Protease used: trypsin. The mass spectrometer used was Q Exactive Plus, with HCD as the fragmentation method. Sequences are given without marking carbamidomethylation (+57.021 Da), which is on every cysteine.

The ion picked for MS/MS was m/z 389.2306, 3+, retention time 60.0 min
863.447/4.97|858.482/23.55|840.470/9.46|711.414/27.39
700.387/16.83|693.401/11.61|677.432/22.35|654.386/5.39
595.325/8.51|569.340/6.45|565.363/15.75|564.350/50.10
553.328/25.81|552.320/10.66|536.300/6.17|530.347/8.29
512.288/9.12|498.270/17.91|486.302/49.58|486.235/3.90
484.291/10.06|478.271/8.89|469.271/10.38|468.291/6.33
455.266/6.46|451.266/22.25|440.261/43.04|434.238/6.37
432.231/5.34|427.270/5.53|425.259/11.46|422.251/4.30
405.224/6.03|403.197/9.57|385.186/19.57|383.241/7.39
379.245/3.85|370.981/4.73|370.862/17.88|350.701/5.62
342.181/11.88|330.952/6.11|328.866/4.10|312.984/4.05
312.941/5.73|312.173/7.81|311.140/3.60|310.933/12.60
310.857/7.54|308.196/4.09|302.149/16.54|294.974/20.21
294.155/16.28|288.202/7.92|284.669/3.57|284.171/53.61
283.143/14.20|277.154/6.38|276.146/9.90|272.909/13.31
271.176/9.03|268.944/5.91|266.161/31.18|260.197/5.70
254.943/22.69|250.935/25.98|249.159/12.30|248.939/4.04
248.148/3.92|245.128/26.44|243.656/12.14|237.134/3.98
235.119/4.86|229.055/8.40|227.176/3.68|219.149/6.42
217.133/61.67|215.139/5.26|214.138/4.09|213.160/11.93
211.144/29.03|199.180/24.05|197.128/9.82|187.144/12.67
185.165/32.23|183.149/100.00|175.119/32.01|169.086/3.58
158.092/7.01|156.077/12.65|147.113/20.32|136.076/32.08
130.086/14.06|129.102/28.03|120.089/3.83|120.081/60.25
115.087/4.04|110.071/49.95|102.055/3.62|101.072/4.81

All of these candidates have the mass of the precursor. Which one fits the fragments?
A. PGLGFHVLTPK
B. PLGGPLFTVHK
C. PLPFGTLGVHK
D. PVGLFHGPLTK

(C)

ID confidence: very strong, 99%
Fragment matches: y1 147.11, y2 284.17, y3 383.24, y4 440.26, y6 654.39, y7 711.41, y8 858.48, y9^2+ 478.27, b2 211.14, b3 308.20, b4 455.27, b5 512.29, y1-H2O 129.10, y1-NH3 130.09, y2-H2O 266.16, y4-H2O 422.25, y7-H2O 693.40, y8-H2O 840.47, y9-H2O^2+ 469.27, b6-H2O 595.33, a2 183.15, a4 427.27, a5 484.29, internal GVH 294.16, internal PFG 302.15, internal PFGT 403.20, immonium H 110.07, immonium F 120.08